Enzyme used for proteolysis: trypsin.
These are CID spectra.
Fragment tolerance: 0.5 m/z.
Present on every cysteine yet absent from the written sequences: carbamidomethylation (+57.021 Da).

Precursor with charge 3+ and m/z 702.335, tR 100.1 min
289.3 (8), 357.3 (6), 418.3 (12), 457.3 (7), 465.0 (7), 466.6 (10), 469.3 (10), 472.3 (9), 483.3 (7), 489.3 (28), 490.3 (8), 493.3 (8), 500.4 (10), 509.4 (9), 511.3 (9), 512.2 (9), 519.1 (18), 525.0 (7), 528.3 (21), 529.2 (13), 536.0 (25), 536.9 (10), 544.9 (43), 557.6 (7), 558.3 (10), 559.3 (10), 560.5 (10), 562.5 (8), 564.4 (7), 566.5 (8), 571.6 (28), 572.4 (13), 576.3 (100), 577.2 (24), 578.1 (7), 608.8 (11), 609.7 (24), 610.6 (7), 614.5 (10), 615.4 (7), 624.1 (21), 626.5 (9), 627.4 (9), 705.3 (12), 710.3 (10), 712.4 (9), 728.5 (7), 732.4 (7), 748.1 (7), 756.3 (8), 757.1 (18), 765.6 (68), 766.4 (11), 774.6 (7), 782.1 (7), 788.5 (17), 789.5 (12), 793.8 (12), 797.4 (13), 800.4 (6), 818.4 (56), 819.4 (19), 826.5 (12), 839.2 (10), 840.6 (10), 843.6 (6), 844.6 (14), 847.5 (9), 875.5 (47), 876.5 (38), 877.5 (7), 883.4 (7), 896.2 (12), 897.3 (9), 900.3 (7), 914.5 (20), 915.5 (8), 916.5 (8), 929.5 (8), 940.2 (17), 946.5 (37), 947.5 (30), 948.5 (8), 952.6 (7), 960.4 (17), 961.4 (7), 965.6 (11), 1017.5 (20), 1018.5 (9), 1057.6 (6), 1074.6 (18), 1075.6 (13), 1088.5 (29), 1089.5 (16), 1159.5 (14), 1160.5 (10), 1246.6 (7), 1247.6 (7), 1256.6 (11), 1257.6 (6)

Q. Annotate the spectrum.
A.
289.3	y2
418.3	y3
519.1	y4
705.3	y6
818.4	y7
946.5	y8
509.4	y9++
839.2	y14++
896.2	y15++
732.4	b6
847.5	b7
1088.5	b9
544.9	b9++
1159.5	b10
793.8	b14++
844.6	b15++
800.4	y7-H2O
564.4	y10-H2O++
558.3	b5-H2O or y5-H2O
559.3	y5-NH3 or b5-NH3
576.3	y5 or b5
765.6	y13++ or b13++
960.4	b8 or y16++
1017.5	y9 or y17++
819.4	y7 M+1
1089.5	b9 M+1
1160.5	b10 M+1

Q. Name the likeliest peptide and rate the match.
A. ADQNFRDLQAQLEGTENR
Reliability: 90%

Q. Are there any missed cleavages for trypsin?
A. 1 skipped, after R6.